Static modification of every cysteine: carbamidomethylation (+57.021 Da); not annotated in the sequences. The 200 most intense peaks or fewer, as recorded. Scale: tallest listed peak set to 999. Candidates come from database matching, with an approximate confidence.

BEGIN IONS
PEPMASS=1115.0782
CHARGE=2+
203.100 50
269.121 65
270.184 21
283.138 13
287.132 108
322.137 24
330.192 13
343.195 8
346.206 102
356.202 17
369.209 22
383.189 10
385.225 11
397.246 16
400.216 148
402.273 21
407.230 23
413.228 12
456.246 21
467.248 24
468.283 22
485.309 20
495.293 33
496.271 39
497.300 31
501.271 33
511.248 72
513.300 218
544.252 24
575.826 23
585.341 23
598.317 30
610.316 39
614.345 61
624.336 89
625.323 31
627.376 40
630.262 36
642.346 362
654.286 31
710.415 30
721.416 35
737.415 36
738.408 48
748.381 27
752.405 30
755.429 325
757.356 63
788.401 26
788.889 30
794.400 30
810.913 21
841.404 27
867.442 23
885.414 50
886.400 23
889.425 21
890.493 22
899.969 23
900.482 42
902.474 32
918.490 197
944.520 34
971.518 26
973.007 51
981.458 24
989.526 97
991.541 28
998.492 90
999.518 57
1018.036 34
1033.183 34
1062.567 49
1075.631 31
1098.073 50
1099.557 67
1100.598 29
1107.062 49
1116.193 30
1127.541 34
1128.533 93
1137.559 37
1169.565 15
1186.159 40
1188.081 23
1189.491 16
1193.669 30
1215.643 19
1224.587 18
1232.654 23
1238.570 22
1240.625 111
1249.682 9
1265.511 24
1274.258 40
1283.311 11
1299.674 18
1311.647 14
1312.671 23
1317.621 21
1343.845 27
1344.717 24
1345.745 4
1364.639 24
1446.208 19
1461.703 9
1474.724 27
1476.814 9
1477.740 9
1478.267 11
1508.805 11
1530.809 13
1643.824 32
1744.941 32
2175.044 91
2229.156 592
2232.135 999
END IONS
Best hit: GTQLLEIYALEIQM[Oxidation]YTAQK
Confidence: 0.99
Modified residues: oxidation on M14
Chemical formula: C100H161N23O32S
Calculated monoisotopic mass: 2228.1399 Da
Precursor error: +0.9 ppm
Explained intensity: 40%
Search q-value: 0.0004
Neutral mass: 2228.142 Da
Order not fixed by the main ion series: G1-Q3, Y15-T16, A17-K19
Labelled peaks:
| m/z | ion |
|---|---|
| 346.206 | y3 |
| 610.316 | y5 |
| 757.356 | y6 |
| 885.414 | y7 |
| 998.492 | y8 |
| 1127.541 | y9 |
| 1240.625 | y10 |
| 1311.647 | y11 |
| 1474.724 | y12 |
| 794.400 | y13++ |
| 287.132 | b3 |
| 400.216 | b4 |
| 513.300 | b5 |
| 642.346 | b6 |
| 755.429 | b7 |
| 918.490 | b8 |
| 989.526 | b9 |
| 1344.717 | b12 |
| 981.458 | y8-NH3 |
| 269.121 | b3-H2O |
| 383.189 | b4-NH3 |
| 495.293 | b5-H2O |
| 496.271 | b5-NH3 |
| 624.336 | b6-H2O |
| 625.323 | b6-NH3 |
| 737.415 | b7-H2O |
| 738.408 | b7-NH3 |
| 900.482 | b8-H2O |
| 971.518 | b9-H2O |
| 485.309 | a5 |
| 614.345 | a6 |
| 890.493 | a8 |
| 343.195 | TQL internal |

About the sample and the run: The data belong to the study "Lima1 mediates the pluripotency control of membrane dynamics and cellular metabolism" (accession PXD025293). Species sampled: Mus musculus. Conditions of this sample: treatment: proximity-dependent biotinylation of Lima1 interactors; extract: anti-biotin antibody enrichment of biotinylated peptides. Digestion was done with trypsin. Instrument | timsTOF Pro. Fragment m/z values are singly charged equivalents where a charge could be assigned, and as recorded otherwise.